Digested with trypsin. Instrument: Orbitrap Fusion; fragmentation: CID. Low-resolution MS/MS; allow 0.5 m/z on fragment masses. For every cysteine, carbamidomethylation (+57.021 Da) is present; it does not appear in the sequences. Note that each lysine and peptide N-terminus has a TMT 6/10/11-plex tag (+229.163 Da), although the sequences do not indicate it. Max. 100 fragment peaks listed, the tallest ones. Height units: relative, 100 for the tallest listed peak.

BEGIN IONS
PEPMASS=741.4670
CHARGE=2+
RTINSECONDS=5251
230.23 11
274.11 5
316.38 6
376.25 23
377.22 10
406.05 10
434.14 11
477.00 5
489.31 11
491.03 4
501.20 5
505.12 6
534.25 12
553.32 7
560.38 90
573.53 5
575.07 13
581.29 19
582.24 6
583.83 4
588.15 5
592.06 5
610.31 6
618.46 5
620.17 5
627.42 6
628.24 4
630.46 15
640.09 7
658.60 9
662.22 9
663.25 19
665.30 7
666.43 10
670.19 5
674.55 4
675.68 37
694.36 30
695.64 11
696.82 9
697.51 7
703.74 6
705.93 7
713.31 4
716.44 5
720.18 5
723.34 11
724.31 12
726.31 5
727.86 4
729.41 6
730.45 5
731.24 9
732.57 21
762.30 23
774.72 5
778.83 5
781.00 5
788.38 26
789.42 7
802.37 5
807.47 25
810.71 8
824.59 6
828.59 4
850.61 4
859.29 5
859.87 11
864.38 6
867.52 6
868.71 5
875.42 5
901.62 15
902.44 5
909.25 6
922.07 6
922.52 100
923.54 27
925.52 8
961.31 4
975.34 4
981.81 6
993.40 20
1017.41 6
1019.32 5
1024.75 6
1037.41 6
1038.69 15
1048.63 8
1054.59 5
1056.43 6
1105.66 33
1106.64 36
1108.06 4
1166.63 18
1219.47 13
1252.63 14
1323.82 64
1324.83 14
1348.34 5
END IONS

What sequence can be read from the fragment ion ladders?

The neutral mass calculated from the precursor m/z 741.4670 and charge 2+ is 1480.919 Da.

y series, C-terminal end first, starting from the mass of water plus a proton (19.018):
y1 376.25: +357.23 = K(+229.16)
y2 489.31: +113.06 = L/I
y3 560.38: +71.07 = A
y5 788.38: +228.00 = a gap (could be D + L/I, or E + V, or M + P, or N + N, in either order)
y6 901.62: +113.24 = L/I
y7 1048.63: +147.01 = F
y8 1105.66: +57.03 = G
Mass difference, last y ion to MH+: 376.27 = F with the terminal +229.16

The b-ion series, read from the N-terminus, with a start of 1.007 (one proton):
b1 377.22: +376.21 = F with the terminal +229.16
b2 434.14: +56.92 = G
b3 581.29: +147.15 = F
b4 694.36: +113.07 = L/I
b5 807.47: +113.11 = L/I
b6 922.52: +115.05 = D
b7 993.40: +70.88 = A
b8 1106.64: +113.24 = L/I
Remaining mass between the last b ion and MH+ - H2O: 357.28 = K(+229.16)

The match is the peptide FGFLLDALK. Its calculated mass is 1480.906 Da. These steps cannot tell L from I.

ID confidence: very high, 99%
What each peak is: 376.25 [y1] | 377.22 [b1] | 434.14 [b2] | 489.31 [y2] | 560.38 [y3] | 581.29 [b3] | 582.24 [b3 iso1] | 666.43 [a4] | 694.36 [b4] | 732.57 [precursor-H2O++] | 788.38 [y5] | 807.47 [b5] | 901.62 [y6] | 902.44 [y6 iso1] | 922.52 [b6] | 923.54 [b6 iso1] | 993.40 [b7] | 1048.63 [y7] | 1105.66 [y8] | 1106.64 [b8]